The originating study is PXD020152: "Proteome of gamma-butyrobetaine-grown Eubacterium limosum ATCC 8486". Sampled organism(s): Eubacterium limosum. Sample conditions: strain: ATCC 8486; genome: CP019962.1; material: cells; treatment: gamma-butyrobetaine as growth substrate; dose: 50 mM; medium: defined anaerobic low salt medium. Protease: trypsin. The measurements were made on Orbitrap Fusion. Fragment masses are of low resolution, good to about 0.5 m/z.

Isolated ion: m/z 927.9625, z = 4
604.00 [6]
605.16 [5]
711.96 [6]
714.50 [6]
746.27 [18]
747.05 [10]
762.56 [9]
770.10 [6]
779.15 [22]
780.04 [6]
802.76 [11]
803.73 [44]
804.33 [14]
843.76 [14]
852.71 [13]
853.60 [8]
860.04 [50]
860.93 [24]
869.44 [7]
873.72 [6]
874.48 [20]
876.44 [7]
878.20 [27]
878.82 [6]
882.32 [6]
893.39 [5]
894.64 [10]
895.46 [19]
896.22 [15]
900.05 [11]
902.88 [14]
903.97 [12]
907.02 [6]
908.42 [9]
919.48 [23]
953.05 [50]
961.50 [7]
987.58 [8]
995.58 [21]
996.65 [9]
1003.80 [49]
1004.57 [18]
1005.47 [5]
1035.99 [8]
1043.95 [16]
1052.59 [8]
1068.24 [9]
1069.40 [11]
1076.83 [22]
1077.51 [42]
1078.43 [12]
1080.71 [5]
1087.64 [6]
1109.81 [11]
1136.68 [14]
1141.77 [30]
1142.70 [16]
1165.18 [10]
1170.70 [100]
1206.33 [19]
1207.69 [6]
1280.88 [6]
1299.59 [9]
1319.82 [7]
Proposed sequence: SITFNKPM[+15.9949]FSEEEFTDALNAQDLQVGVHGVQLK, probable, 90%
Molecular formula: C164H254N42O54S; Monoisotopic mass: 3707.8141 Da; Share of listed intensity explained: 48%; Bonds covered: 11 of 32; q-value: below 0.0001; Stretches of unproven order: S1-I2, T3-F4, N5-E11, A20-K33
Interpreted peaks:
b(12)(2+): 714.50
b(13)(2+): 779.15
y(15)(2+): 803.73
b(14)(2+): 852.71
y(16)(2+): 860.04
y(17)(2+): 895.46
b(15)(2+): 902.88
y(18)(2+): 953.05
y(19)(2+): 1003.80
b(18)(2+): 1052.59
y(20)(2+): 1077.51
y(29)(3+): 1087.64
b(19)(2+): 1109.81
y(21)(2+): 1141.77
y(31)(3+): 1170.70
y(22)(2+): 1206.33